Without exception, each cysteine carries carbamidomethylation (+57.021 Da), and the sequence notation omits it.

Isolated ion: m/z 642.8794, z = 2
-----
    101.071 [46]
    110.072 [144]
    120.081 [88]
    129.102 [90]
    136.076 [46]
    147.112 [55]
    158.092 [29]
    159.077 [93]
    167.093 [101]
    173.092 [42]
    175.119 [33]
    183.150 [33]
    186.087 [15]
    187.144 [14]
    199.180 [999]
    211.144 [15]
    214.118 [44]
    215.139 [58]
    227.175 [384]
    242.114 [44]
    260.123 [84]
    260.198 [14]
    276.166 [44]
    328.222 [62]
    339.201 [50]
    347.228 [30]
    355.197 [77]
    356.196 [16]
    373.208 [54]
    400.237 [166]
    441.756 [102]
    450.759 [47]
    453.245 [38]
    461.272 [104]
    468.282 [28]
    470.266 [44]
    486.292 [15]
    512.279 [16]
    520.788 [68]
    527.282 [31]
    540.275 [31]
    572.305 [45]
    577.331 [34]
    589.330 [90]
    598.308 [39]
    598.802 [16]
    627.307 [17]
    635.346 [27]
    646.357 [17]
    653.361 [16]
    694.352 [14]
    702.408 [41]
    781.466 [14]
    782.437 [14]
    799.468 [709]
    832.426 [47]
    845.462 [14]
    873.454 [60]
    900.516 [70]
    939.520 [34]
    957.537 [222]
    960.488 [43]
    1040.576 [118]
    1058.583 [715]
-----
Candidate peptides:
1. LITGTPLQNSLK, 99%
Calculated mass: 1283.7449 Da
Matched intensity: 83%
Bonds covered: 10 of 11
Labelled peaks: {"101.071": "immonium Q", "129.102": "y1-18", "147.112": "y1", "159.077": "internal-TG", "183.150": "internal-PL-28", "187.144": "internal-IT-28", "199.180": "a2", "211.144": "internal-PL", "215.139": "internal-IT", "227.175": "b2", "242.114": "internal-TGT-18", "260.123": "internal-TGT", "260.198": "y2", "328.222": "b3", "339.201": "internal-PLQ", "347.228": "y3", "356.196": "internal-LQN", "373.208": "internal-ITGT", "400.237": "y7^2+", "441.756": "y8-18^2+", "450.759": "y8^2+", "453.245": "internal-PLQN", "461.272": "y4", "468.282": "b5-18", "470.266": "y9-18^2+", "486.292": "b5", "520.788": "y10-18^2+", "540.275": "internal-PLQNS", "572.305": "y5-17", "577.331": "y11-18^2+", "589.330": "y5", "653.361": "internal-PLQNSL", "702.408": "y6", "782.437": "y7-17", "799.468": "y7", "900.516": "y8", "939.520": "y9-18", "957.537": "y9", "1040.576": "y10-18", "1058.583": "y10"}

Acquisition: The sample is from Homo sapiens. Sample details: run type: fraction series; strain: Hep3B; material: cells; health: hepatocellular carcinoma; method: Q Exactive, data-dependent LC-MS/MS; fraction: fraction 15. The data were collected using HCD fragmentation.